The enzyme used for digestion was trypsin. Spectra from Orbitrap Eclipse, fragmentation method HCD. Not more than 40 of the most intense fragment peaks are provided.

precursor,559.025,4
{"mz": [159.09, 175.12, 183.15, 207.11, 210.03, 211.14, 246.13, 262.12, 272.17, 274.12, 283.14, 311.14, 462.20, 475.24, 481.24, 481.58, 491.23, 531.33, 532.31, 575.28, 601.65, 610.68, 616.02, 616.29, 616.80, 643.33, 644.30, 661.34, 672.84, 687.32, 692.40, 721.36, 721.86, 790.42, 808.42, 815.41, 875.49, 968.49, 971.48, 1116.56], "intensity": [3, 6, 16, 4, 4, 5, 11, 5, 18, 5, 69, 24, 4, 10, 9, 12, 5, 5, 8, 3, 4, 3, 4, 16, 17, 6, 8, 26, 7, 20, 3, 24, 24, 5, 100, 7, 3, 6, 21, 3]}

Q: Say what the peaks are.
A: 311.14 = b3-NH3; 721.86 = y12²⁺+i; 721.36 = y12²⁺; 687.32 = y5; 616.80 = y10²⁺+i; 616.29 = y10²⁺; 481.58 = y12³⁺+i; 475.24 = y3; 481.24 = y12³⁺; 644.30 = b6-NH3; 815.41 = y6; 672.84 = y11²⁺; 175.12 = y1; 491.23 = b4; 1116.56 = y9

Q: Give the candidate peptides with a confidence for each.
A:
- QAQYLGMPIDGPFKPDHYR (99%)

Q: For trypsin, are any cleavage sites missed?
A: No site was missed.